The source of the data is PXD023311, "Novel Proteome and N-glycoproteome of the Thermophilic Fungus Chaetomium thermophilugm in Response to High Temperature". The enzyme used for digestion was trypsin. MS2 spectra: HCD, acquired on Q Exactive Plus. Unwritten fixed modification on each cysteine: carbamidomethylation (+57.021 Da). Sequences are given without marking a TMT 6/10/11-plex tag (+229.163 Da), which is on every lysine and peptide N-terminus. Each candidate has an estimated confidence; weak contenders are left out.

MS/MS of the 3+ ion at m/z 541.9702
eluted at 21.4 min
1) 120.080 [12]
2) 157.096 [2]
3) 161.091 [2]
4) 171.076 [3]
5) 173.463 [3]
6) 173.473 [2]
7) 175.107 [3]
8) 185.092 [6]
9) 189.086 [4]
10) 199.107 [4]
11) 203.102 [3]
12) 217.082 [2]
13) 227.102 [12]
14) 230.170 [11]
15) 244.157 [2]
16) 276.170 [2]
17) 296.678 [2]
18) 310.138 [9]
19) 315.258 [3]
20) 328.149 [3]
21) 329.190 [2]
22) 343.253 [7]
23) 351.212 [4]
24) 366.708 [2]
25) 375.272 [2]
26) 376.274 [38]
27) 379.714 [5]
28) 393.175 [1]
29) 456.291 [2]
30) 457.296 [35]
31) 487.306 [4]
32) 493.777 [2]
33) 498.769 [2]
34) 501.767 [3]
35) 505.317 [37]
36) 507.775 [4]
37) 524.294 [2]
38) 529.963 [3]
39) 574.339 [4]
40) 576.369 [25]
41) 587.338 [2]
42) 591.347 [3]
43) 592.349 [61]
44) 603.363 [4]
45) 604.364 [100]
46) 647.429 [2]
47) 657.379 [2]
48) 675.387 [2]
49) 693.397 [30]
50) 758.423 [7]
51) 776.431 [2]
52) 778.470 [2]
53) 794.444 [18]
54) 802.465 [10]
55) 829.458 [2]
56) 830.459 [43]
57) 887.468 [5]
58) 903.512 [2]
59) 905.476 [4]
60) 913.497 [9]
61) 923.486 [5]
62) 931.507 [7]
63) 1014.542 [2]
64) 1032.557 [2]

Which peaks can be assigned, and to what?
ion	m/z
immonium F	120.08
int. TS-28	161.09
int. TS-18	171.08
int. TT-28	175.11
int. TT-18	185.09
int. TS	189.09
int. PE-28	199.11
int. TT	203.10
int. SE	217.08
int. PE	227.10
intact tag	230.17
y2-18^2	244.16
y3^2	296.68
int. PET-18	310.14
a1	315.26
int. PET	328.15
b1	343.25
y1	376.27
b2	457.30
y2-18	487.31
y7-18^2	501.77
y2	505.32
y3-18	574.34
a3	576.37
b3-17	587.34
y3	592.35
b3	604.36
y4-18	675.39
y4	693.40
y5-18	776.43
y5	794.44
a5	802.47
b5	830.46
a6	903.51
y6-18	905.48
b6-18	913.50
y6	923.49
b6	931.51
b7-18	1014.54
b7	1032.56

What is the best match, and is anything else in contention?
INFPETTSEK
Confidence in the match: 99%